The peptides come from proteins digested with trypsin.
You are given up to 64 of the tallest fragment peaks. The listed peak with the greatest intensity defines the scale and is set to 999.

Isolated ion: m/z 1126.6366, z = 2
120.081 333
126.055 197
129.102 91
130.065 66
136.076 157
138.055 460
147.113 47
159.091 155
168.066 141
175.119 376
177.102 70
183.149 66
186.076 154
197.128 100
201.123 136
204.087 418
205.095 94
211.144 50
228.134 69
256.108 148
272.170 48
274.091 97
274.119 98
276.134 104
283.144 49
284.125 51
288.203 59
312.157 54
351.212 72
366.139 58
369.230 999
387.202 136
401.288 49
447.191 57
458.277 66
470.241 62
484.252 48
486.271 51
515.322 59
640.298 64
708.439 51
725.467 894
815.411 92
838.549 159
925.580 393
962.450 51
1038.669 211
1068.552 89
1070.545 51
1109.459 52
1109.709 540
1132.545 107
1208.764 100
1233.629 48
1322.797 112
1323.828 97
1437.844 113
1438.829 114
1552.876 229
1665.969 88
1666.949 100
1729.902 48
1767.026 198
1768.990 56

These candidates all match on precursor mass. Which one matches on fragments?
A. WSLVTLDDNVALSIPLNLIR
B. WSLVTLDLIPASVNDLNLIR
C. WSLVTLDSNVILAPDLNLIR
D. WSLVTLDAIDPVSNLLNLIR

A, that is, WSLVTLDDNVALSIPLNLIR.

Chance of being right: 99%
Peak annotations:
159.091,immonium W
175.119,y1
183.149,int(IP-CO)
201.123,int(SL)
211.144,int(IP)
228.134,int(LN)
256.108,b2-H2O
274.119,b2
288.203,y2
387.202,b3
401.288,y3
458.277,a4
486.271,b4
515.322,y4
708.439,y6-NH3
725.467,y6
838.549,y7
925.580,y8
1038.669,y9
1109.709,y10
1208.764,y11
1322.797,y12
1437.844,y13
1552.876,y14
1665.969,y15
1767.026,y16